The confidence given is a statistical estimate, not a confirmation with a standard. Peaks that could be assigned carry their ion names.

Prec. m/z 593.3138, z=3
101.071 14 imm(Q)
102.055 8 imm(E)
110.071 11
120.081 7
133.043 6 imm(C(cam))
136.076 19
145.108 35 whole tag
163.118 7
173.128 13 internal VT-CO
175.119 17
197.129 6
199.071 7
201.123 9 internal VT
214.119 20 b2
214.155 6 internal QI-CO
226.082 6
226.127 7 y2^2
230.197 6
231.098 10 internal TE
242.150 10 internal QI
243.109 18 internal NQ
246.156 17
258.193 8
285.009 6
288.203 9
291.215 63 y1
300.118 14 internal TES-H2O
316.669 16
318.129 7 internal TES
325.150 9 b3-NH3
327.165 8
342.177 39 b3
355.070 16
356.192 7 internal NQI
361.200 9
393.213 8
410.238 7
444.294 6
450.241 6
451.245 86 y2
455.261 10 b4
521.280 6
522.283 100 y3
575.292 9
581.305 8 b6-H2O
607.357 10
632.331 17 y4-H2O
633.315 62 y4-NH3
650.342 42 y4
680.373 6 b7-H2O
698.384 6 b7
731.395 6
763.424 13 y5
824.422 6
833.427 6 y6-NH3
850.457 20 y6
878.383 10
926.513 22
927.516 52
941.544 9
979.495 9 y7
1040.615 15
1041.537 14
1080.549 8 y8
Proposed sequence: VNQIGSVTESLQAC(cam)K(itraq4)
Probability: 50%
Runners-up: VNQIGSVTESIQAC(cam)K(itraq4) (confidence 50%)
Observed mass: 1776.920 Da

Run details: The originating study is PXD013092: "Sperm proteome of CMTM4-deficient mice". Sample species: Mus musculus. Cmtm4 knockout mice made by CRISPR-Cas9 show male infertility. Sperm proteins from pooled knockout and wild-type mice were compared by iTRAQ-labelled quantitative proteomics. Sample details: material: sperm; itraq mix: Cmtm4 knockout and wild type. Cleaved with trypsin. Recorded on Q Exactive.